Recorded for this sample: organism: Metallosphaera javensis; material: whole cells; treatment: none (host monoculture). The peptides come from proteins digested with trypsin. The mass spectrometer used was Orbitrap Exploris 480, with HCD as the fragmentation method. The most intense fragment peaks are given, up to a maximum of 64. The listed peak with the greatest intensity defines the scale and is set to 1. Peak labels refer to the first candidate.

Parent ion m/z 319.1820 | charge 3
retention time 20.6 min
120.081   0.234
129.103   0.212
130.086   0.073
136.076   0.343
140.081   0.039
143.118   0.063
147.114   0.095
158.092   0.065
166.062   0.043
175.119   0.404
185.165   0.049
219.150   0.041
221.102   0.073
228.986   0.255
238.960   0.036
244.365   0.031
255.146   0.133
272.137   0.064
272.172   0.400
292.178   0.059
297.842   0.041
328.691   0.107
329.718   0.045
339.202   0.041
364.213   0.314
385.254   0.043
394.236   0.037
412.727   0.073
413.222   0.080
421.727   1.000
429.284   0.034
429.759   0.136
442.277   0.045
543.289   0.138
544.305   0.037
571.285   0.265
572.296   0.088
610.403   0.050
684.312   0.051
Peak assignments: [(175.119, "y1 +R"), (272.172, "y2 +P"), (385.254, "y3 +I"), (442.277, "y4 +G"), (364.213, "y6^2 +RE"), (421.727, "y7^2 +D"), (571.285, "b5"), (158.092, "y1-NH3"), (255.146, "y2-NH3"), (543.289, "a5"), (272.137, "int DR")]
Putative IDs:
* IDREGIPR (high)
PTMs: none | Calculated mass: 954.5247 Da | Mass error: -0.5 ppm | Matched intensity: 54% | Cleavages seen: 6 of 7 | Observed mass: 954.524 Da